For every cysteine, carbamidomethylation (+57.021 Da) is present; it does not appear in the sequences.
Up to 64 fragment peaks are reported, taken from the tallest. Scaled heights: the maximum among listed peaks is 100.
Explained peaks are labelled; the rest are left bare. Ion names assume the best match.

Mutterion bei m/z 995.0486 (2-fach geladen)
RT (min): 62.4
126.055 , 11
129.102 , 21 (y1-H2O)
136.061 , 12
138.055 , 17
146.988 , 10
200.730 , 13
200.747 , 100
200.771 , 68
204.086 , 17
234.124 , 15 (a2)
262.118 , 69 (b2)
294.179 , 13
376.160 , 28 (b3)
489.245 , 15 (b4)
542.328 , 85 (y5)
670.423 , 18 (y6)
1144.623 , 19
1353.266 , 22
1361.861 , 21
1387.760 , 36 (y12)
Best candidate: NFNILDKNNVFKPQGIK (0.90)
Chemical formula: C91H145N25O25 | Error: -0.9 ppm | Explained intensity: 47% | Backbone bonds with an ion: 6 of 16 | Protein: Odorant binding protein 14 precursor (Obp14, A0A8U0WQC3) | Species: Apis mellifera | Precursor neutral mass: 1988.083 Da | Order taken from the database: N1-F2, D6-F11, P13-K17

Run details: organism=Apis mellifera. Digestion enzyme: trypsin. The peptides were measured on Q Exactive.